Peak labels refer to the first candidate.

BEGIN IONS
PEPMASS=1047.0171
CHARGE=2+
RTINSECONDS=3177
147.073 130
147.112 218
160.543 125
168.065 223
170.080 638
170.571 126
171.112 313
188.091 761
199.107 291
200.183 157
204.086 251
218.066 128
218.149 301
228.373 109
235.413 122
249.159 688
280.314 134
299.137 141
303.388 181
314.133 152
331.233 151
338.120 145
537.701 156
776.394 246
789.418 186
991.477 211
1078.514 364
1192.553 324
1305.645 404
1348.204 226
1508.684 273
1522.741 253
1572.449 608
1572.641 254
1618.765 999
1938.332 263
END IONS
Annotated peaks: 147.112 [y1], 218.149 [y2], 249.159 [a2], 314.133 [PSE internal], 331.233 [y3], 776.394 [y7], 991.477 [y9], 1078.514 [y10], 1192.553 [y11], 1305.645 [y12], 1618.765 [y15]
Sequence: LYPTPSELNSSQGDC[Carbamidomethyl]IIAK (99%)
PTMs: carbamidomethylation on C15 | Elemental formula: C90H145N23O32S | Theoretical neutral mass: 2092.0147 Da | Error: +2.4 ppm | Matched intensity: 40% | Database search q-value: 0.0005 | Protein's organism: Schistosoma mansoni

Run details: The biological source of the sample is Schistosoma mansoni. Sample conditions: material: esophageal fragment of adult worm; time: adult, 45 days after mouse infection. Digestion protease: trypsin. The data come from Q Exactive HF.